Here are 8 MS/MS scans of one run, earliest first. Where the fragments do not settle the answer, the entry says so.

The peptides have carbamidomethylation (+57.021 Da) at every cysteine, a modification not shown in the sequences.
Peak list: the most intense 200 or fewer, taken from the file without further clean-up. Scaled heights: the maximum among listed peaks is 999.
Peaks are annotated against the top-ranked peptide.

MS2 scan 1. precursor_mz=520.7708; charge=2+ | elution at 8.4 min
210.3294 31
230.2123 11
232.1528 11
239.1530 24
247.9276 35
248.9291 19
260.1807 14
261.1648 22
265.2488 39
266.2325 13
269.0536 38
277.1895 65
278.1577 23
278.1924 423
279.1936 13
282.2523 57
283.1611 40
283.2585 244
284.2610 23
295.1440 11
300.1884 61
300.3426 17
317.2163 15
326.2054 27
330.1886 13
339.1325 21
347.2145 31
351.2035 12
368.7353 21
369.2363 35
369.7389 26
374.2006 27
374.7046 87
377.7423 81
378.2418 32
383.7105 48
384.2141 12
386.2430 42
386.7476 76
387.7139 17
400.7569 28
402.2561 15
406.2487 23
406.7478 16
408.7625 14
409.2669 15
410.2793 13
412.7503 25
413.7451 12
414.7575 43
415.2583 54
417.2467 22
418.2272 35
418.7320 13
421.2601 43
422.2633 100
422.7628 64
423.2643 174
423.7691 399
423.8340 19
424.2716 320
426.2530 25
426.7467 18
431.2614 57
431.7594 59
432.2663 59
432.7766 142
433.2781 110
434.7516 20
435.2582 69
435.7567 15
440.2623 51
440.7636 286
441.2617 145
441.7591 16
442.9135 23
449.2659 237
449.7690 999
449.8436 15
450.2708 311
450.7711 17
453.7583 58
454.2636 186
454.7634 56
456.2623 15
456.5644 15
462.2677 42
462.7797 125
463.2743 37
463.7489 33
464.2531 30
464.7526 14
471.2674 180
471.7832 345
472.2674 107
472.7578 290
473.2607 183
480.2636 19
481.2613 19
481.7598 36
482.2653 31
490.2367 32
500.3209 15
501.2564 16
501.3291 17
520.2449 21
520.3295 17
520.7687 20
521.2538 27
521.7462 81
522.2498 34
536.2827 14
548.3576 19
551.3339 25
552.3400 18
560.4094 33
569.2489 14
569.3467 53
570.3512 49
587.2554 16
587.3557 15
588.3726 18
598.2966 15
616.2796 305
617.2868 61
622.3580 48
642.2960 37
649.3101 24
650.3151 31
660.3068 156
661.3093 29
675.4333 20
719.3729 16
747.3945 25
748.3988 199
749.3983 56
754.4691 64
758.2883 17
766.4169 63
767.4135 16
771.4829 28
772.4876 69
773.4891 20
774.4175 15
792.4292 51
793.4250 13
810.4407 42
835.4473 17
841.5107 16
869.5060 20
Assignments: 265.2488 y2-H2O, 266.2325 y2-NH3, 269.0536 b2, 283.2585 y2, 284.2610 y2 isotope, 377.7423 y6-H2O++, 378.2418 y6-H2O++ isotope, 386.7476 y6++, 421.2601 y7-H3PO4++, 471.7832 parent-H3PO4++, 520.7687 parent++, 560.4094 y4, 660.3068 b6-H3PO4, 661.3093 b6-H3PO4 isotope, 675.4333 y5, 758.2883 b6, 772.4876 y6, 773.4891 y6 isotope, 792.4292 b7-H3PO4, 841.5107 y7-H3PO4
Candidate sequences: {"TS[+79.9663]PDR[+6.0201]DK[+4.0251]K[+4.0251]": 0.70, "something unlisted": 0.30}

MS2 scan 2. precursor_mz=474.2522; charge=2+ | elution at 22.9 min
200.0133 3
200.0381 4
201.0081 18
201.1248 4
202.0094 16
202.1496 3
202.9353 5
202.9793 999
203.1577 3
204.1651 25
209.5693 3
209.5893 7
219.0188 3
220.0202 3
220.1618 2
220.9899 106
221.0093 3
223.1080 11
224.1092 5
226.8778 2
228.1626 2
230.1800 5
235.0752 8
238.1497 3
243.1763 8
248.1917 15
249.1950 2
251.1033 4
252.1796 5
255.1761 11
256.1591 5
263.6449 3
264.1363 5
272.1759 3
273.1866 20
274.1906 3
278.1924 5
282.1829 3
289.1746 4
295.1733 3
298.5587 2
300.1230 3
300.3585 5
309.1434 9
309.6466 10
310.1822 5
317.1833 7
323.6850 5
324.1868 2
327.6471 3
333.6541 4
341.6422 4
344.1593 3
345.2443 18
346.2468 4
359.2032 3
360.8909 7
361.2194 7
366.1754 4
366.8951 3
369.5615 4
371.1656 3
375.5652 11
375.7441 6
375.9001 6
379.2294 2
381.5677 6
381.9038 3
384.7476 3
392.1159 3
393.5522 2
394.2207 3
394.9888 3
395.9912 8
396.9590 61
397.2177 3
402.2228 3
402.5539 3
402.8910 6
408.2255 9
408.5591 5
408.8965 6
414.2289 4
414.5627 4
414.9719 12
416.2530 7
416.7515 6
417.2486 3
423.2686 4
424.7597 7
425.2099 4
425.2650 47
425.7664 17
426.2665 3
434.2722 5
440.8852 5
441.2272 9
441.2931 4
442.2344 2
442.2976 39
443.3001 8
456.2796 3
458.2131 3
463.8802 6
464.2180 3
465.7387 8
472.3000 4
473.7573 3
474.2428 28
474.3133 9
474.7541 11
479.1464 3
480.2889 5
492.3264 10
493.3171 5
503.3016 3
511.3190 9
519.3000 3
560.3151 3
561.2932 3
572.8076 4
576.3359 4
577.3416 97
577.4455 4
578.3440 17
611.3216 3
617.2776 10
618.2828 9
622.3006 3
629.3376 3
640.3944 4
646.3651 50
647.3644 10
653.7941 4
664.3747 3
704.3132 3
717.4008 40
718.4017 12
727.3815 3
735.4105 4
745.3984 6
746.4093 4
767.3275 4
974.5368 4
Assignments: 204.1651 b2, 273.1866 b3-H3PO4, 274.1906 b3-H3PO4 isotope, 289.1746 y5++, 310.1822 y2, 323.6850 y6-H3PO4++, 324.1868 y6-H3PO4++ isotope, 359.2032 y7-H3PO4++, 371.1656 b3, 423.2686 y3, 425.2650 parent-H3PO4++, 425.7664 parent-H3PO4++ isotope, 426.2665 parent-H3PO4++ 2nd isotope, 465.7387 parent-NH3++, 480.2889 y4, 560.3151 y5-NH3, 577.3416 y5, 578.3440 y5 isotope, 646.3651 y6-H3PO4, 647.3644 y6-H3PO4 isotope, 717.4008 y7-H3PO4, 718.4017 y7-H3PO4 isotope
Candidate sequences: {"K[+4.0251]AS[+79.9663]PGLER[+6.0201]": 0.85, "something unlisted": 0.15}
Modified residues: a SILAC label on K1, phosphorylation on S3 and a heavy SILAC label on R8
Elemental formula: C30[13C]6H61[2H]4N12O15P
Backbone bonds with an ion: 5 of 7
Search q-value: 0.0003
Protein match: Membrane-associated phosphatidylinositol transfer protein 2 (PITPNM2, Q9BZ72)
Protein positions: 892-899

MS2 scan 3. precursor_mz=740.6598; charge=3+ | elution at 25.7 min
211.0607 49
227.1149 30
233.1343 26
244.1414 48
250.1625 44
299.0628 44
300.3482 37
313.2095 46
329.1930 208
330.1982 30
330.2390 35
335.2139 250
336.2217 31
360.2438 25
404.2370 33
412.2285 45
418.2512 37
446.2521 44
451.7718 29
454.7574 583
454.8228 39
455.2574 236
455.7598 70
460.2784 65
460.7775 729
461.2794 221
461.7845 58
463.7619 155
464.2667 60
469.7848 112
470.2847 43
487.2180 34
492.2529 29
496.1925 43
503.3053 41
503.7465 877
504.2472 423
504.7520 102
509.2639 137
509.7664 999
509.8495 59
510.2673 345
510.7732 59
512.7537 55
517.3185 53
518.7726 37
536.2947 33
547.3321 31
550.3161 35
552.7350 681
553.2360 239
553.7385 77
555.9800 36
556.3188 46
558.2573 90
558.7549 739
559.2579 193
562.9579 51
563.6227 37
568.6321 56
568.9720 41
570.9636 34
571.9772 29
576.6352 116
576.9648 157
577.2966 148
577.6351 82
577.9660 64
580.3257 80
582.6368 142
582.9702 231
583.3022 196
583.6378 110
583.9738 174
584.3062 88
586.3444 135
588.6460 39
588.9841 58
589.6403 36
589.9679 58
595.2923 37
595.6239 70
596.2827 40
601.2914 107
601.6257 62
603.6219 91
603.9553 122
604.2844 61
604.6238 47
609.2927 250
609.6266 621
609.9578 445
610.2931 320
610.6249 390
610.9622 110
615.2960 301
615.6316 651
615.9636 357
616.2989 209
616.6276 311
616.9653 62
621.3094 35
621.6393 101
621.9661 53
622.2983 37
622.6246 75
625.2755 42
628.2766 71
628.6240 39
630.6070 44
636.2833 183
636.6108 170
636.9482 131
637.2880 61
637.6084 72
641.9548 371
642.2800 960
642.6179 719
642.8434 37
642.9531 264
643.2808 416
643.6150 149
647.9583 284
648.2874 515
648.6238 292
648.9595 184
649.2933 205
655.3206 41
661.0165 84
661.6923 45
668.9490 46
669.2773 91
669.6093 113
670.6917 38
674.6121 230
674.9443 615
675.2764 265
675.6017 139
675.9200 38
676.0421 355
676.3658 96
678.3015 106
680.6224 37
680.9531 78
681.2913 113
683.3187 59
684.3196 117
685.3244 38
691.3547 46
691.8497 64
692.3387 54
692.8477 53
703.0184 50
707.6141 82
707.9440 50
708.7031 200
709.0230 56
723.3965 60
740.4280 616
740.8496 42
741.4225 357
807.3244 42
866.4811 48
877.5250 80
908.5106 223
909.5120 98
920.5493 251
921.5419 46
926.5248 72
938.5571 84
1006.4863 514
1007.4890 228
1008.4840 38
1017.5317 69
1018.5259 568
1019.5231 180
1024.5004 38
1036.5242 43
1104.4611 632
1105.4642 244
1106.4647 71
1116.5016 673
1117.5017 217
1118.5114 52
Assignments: none made
Candidate sequences: not identified

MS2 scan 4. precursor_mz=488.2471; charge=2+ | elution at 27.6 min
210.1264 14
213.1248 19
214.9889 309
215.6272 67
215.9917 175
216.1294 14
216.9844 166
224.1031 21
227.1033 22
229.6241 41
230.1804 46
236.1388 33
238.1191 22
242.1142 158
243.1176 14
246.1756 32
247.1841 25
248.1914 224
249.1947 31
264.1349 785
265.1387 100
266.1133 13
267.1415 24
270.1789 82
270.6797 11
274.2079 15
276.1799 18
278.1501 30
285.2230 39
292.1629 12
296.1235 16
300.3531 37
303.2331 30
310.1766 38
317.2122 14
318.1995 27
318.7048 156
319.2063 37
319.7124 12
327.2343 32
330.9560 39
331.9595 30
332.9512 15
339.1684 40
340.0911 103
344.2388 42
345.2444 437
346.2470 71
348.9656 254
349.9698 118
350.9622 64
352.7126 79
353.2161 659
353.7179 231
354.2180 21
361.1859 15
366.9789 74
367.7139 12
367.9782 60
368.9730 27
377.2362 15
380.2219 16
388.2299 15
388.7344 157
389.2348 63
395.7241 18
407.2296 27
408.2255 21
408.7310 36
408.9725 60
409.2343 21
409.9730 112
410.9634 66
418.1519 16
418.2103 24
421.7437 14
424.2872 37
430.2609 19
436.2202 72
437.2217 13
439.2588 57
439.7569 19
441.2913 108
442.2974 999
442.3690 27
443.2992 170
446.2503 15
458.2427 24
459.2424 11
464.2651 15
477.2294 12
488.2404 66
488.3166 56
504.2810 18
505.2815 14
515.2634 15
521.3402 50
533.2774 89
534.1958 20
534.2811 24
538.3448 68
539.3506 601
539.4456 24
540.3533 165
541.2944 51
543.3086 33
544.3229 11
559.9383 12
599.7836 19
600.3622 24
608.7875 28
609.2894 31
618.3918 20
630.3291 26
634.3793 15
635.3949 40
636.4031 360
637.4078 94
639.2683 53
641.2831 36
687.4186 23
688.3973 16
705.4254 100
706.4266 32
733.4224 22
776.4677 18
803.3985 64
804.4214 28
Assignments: 230.1804 y2-H2O, 242.1142 b3-H3PO4, 243.1176 b3-H3PO4 isotope, 248.1914 y2, 249.1947 y2 isotope, 270.1789 y5++, 270.6797 y5++ isotope, 318.7048 y6++, 319.2063 y6++ isotope, 327.2343 y3-H2O, 339.1684 b4-H3PO4, 340.0911 b3, 345.2444 y3, 346.2470 y3 isotope, 353.2161 y7-H3PO4++, 353.7179 y7-H3PO4++ isotope, 354.2180 y7-H3PO4++ 2nd isotope, 388.7344 y8-H3PO4++, 389.2348 y8-H3PO4++ isotope, 424.2872 y4-H2O, 436.2202 b5-H3PO4, 437.2217 b5-H3PO4 isotope, 439.2588 parent-H3PO4++, 439.7569 parent-H3PO4++ isotope, 442.2974 y4, 443.2992 y4 isotope, 533.2774 b6-H3PO4, 534.1958 b5, 534.2811 b6-H3PO4 isotope, 539.3506 y5, 540.3533 y5 isotope, 630.3291 b7-H3PO4, 636.4031 y6, 637.4078 y6 isotope, 705.4254 y7-H3PO4, 706.4266 y7-H3PO4 isotope, 776.4677 y8-H3PO4, 803.3985 y7
Candidate sequences: {"TAS[+79.9663]PPPPPK[+4.0251]": 0.99}
Modified residues: phosphorylation on S3 and a SILAC label on K9
Elemental formula: C41H63[2H]4N10O15P
Backbone bonds with an ion: 6 of 8
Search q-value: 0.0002
Protein match: Serine/arginine repetitive matrix protein 1 (SRRM1, Q8IYB3)
Protein positions: 614-622

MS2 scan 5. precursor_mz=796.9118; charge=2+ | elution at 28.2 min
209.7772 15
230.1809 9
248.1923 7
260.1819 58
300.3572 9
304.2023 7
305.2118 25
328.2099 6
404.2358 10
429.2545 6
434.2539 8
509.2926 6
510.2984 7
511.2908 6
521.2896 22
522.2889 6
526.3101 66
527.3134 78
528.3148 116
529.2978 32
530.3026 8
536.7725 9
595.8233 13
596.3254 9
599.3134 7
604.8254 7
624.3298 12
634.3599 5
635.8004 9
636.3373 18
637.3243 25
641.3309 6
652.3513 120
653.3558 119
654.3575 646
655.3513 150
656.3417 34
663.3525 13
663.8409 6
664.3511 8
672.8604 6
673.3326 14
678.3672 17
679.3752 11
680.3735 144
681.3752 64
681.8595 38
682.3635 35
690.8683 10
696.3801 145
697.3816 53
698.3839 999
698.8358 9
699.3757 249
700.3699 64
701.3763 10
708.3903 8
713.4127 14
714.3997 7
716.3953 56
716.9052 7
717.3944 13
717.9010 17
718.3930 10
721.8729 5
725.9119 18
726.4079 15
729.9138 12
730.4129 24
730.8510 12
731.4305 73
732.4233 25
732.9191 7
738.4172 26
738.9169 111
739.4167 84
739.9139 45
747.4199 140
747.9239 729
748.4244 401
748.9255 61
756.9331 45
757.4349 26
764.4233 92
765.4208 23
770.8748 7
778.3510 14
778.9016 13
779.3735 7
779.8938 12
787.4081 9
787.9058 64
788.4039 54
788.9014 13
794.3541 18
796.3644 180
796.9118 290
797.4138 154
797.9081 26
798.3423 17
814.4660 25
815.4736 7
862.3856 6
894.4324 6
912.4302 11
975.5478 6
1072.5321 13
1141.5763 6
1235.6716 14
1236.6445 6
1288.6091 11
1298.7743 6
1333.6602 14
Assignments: 230.1809 y2-H2O, 248.1923 y2, 260.1819 b2, 305.2118 y3, 404.2358 b4, 434.2539 y4, 521.2896 y5, 522.2889 y5 isotope, 536.7725 b9++, 595.8233 b11-H3PO4++, 596.3254 b11-H3PO4++ isotope, 624.3298 b12-H3PO4++, 634.3599 y6, 635.8004 b11-H2O++, 672.8604 b13-H3PO4++, 673.3326 b12++, 713.4127 y7-H2O, 714.3997 y7-NH3, 731.4305 y7, 747.9239 parent-H3PO4++, 748.4244 parent-H3PO4++ isotope, 748.9255 parent-H3PO4++ 2nd isotope, 764.4233 b7-H3PO4, 765.4208 b7-H3PO4 isotope, 787.9058 parent-H2O++, 788.4039 parent-H2O++ isotope, 788.9014 parent-H2O++ 2nd isotope, 796.9118 parent++, 797.4138 parent++ isotope, 797.9081 parent++ 2nd isotope, 814.4660 y8-H3PO4, 815.4736 y8-H3PO4 isotope, 862.3856 b7, 894.4324 y8-H2O, 912.4302 y8, 1072.5321 b9, 1141.5763 b10-H2O, 1235.6716 y12-H3PO4, 1288.6091 b11, 1333.6602 y12
Candidate sequences: {"R[+6.0201]PSGR[+6.0201]DT[+79.9663]PISEGPK[+4.0251]": 0.85, "something unlisted": 0.15}
Modified residues: a heavy SILAC label on R1, a heavy SILAC label on R5, phosphorylation on T7 and a SILAC label on K14
Elemental formula: C50[13C]12H102[2H]4N21O25P
Backbone bonds with an ion: 9 of 13
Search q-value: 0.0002
Protein match: Kinesin-like protein KIF14 (KIF14, Q15058)
Protein positions: 909-922

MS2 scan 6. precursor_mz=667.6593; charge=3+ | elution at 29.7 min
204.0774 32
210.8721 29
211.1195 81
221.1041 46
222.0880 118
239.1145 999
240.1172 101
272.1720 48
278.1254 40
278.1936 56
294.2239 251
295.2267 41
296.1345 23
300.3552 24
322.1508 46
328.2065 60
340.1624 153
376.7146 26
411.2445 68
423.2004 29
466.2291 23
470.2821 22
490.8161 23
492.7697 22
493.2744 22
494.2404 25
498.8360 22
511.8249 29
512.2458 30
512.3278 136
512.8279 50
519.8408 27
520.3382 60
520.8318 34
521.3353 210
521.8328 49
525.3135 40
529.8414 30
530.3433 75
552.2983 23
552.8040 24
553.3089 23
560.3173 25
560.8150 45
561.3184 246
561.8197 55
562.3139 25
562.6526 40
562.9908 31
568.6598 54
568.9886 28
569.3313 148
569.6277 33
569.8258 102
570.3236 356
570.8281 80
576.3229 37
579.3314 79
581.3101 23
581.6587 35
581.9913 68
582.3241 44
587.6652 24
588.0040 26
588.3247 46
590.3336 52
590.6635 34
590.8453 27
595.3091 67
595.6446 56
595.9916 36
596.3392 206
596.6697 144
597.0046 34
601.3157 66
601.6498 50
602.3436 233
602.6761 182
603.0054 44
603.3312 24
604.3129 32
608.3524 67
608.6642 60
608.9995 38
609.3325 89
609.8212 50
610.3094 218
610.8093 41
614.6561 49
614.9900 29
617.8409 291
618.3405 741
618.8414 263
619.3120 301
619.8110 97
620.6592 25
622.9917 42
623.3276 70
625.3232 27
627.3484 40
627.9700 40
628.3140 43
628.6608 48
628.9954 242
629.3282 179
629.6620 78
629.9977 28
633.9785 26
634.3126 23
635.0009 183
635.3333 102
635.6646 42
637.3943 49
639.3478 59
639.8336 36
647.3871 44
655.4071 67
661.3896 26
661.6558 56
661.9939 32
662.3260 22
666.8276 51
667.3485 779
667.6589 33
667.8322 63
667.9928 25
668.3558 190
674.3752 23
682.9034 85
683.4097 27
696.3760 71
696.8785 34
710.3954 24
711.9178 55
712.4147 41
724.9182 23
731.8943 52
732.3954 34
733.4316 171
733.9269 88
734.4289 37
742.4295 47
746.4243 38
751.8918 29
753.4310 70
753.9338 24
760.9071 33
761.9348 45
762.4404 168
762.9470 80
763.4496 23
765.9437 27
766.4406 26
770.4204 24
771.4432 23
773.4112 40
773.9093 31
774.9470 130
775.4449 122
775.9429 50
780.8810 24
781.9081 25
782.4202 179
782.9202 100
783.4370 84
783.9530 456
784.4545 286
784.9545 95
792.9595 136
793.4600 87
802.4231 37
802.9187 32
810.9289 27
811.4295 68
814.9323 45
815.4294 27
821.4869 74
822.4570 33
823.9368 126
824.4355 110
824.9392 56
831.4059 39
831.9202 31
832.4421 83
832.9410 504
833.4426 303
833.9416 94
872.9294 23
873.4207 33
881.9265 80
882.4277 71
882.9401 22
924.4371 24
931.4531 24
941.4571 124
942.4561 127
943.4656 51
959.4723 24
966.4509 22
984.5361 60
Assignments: 211.1195 a2, 221.1041 b4++, 239.1145 b2, 240.1172 b2 isotope, 322.1508 b3-H2O, 328.2065 y6++, 340.1624 b3, 411.2445 y8-H3PO4++, 423.2004 b4-H2O, 470.2821 y4-NH3, 492.7697 b10-H3PO4++, 493.2744 b10-H3PO4++ isotope, 494.2404 b5-H2O, 512.2458 b5, 604.3129 y11-H3PO4++, 625.3232 b6, 633.9785 y17+++, 634.3126 y17+++ isotope, 635.0009 parent-H3PO4+++, 635.3333 parent-H3PO4+++ isotope, 635.6646 parent-H3PO4+++ 2nd isotope, 637.3943 y6-H2O, 639.8336 y12-H3PO4++, 655.4071 y6, 661.6558 parent-H2O+++, 661.9939 parent-H2O+++ isotope, 662.3260 parent-H2O+++ 2nd isotope, 667.6589 parent+++, 667.9928 parent+++ isotope, 696.3760 b7, 731.8943 y14-H3PO4++, 732.3954 y14-H3PO4++ isotope, 780.8810 y14++, 782.4202 y15-H3PO4++, 782.9202 y15-H3PO4++ isotope, 821.4869 y8-H3PO4, 831.4059 y15++, 832.9410 y16-H3PO4++, 833.4426 y16-H3PO4++ isotope, 833.9416 y16-H3PO4++ 2nd isotope, 872.9294 y16-H2O++, 873.4207 y16-NH3++, 881.9265 y16++, 882.4277 y16++ isotope, 941.4571 y17-H2O++, 984.5361 b10-H3PO4
Candidate sequences: {"THTTALAGR[+6.0201]S[+79.9663]PS[+79.9663]PASGR[+6.0201]R[+6.0201]": 0.90}
Modified residues: a heavy SILAC label on R9, phosphorylation on S10, phosphorylation on S12, a heavy SILAC label on R17 and a heavy SILAC label on R18
Elemental formula: C56[13C]18H129N29O31P2
Backbone bonds with an ion: 8 of 17
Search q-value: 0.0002
Protein match: Serine/arginine repetitive matrix protein 2 (SRRM2, Q9UQ35)
Protein positions: 286-303

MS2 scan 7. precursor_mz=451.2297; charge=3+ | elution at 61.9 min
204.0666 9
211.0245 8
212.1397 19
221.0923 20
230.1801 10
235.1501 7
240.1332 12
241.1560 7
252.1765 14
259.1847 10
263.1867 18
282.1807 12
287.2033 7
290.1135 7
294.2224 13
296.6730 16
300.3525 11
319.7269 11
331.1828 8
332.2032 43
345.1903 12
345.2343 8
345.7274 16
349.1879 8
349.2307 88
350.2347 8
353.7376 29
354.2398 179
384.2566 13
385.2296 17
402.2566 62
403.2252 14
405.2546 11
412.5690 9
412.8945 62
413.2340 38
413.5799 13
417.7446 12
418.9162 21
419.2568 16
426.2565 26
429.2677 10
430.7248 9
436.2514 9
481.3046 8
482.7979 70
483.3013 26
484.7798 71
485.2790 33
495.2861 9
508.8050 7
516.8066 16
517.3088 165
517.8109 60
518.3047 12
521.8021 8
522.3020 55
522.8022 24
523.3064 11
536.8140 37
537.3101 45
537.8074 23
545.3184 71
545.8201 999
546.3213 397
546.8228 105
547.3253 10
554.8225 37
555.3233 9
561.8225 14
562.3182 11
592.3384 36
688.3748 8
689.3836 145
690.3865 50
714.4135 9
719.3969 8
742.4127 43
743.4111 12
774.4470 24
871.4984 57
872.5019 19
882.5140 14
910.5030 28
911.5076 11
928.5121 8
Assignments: 221.0923 b2, 235.1501 y2-NH3, 252.1765 y2, 290.1135 b3-H3PO4, 332.2032 y3-NH3, 349.2307 y3, 350.2347 y3 isotope, 417.7446 y7-NH3++, 426.2565 y7++, 482.7979 y8++, 483.3013 y8++ isotope, 517.3088 y9-H3PO4++, 517.8109 y9-H3PO4++ isotope, 545.8201 y10-H3PO4++, 546.3213 y10-H3PO4++ isotope, 546.8228 y10-H3PO4++ 2nd isotope, 547.3253 y10-H3PO4++ 3rd isotope, 689.3836 y6, 690.3865 y6 isotope, 719.3969 b7-H3PO4
Candidate sequences: {"YGS[+79.9663]LR[+6.0201]PGWPAR[+6.0201]": 0.99}
Modified residues: phosphorylation on S3, a heavy SILAC label on R5 and a heavy SILAC label on R11
Elemental formula: C46[13C]12H87N18O17P
Backbone bonds with an ion: 6 of 10
Protein match: Myosin light chain kinase, smooth muscle (MYLK, Q15746)
Protein positions: 846-856

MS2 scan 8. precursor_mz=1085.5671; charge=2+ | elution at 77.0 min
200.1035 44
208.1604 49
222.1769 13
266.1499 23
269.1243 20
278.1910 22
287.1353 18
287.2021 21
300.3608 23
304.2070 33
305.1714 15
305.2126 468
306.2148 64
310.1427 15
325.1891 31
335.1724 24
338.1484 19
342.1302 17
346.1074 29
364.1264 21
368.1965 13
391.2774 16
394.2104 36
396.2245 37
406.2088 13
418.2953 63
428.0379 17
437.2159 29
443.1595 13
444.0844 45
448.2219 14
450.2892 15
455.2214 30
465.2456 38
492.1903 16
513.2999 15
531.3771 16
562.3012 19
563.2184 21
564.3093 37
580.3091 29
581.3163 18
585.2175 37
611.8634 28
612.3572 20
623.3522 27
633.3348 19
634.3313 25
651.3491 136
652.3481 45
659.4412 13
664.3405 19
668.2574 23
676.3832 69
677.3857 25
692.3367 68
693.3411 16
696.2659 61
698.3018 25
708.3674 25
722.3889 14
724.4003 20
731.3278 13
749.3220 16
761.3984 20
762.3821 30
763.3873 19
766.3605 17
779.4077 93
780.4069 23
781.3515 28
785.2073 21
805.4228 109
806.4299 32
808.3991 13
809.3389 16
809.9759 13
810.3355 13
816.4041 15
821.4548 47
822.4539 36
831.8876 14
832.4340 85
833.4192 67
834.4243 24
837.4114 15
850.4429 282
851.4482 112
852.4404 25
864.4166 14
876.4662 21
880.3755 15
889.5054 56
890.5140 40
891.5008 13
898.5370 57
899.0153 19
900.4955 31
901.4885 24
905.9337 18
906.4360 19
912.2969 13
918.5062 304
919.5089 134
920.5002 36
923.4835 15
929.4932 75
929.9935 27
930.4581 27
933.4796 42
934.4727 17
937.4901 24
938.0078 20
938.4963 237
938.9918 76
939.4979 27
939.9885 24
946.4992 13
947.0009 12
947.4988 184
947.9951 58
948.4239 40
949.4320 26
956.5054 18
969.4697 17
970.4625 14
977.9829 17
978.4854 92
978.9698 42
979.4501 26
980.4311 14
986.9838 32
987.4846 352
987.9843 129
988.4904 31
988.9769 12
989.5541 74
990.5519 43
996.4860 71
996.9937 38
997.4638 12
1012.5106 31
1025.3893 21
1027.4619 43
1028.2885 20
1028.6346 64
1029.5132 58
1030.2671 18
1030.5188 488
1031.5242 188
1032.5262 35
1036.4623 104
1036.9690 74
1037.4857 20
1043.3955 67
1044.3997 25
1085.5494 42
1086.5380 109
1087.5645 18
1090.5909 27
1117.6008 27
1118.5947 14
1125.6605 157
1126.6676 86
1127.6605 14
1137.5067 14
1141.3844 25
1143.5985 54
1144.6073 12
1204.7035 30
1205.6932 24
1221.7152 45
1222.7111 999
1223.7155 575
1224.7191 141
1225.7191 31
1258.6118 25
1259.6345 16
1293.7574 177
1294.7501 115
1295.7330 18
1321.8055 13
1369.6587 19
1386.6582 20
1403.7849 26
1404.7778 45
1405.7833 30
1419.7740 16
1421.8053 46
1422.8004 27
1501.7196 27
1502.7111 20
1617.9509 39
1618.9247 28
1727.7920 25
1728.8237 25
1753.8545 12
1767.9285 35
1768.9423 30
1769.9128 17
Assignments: 200.1035 b2, 208.1604 y2, 266.1499 APP internal, 269.1243 b3-H2O, 287.1353 b3, 287.2021 y3-H2O, 305.2126 y3, 306.2148 y3 isotope, 325.1891 PVQ internal, 364.1264 VS[+79.9663]P internal, 368.1965 b4-H2O, 394.2104 QAPP internal, 396.2245 PVQA internal, 406.2088 PPPGG internal, 418.2953 y4, 455.2214 b5-H3PO4, 492.1903 S[+79.9663]PVQ internal, 531.3771 y5, 611.8634 y13++, 651.3491 b7-H3PO4, 652.3481 b7-H3PO4 isotope, 659.4412 y6, 749.3220 b7, 779.4077 b8-H3PO4, 780.4069 b8-H3PO4 isotope, 850.4429 b9-H3PO4, 851.4482 b9-H3PO4 isotope, 947.4988 b10-H3PO4, 948.4239 b9, 949.4320 b9 isotope, 1027.4619 b10-H2O, 1125.6605 y12, 1126.6676 y12 isotope, 1204.7035 y13-H2O, 1222.7111 y13, 1223.7155 y13 isotope, 1224.7191 y13 2nd isotope, 1225.7191 y13 3rd isotope, 1293.7574 y14, 1294.7501 y14 isotope, 1403.7849 y15-H2O, 1404.7778 y15-NH3, 1405.7833 y15-NH3 isotope, 1421.8053 y15, 1422.8004 y15 isotope, 1617.9509 y17, 1767.9285 b19-H3PO4, 1768.9423 b19-H3PO4 isotope
Candidate sequences: {"AQSVS[+79.9663]PVQAPPPGGSAQLLPGK[+4.0251]": 0.80, "AQS[+79.9663]VSPVQAPPPGGSAQLLPGK[+4.0251]": 0.10}
Protein match: Protein capicua homolog (CIC, Q96RK0)
Protein positions: 1809-1830

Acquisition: The sample was taken from Homo sapiens. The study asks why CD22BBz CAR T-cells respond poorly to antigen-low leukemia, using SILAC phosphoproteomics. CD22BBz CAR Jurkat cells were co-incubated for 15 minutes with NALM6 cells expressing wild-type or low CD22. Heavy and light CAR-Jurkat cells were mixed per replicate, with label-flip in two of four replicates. Peptides were generated by digestion with trypsin. The spectra come from Q Exactive HF-X, and fragmentation was by HCD.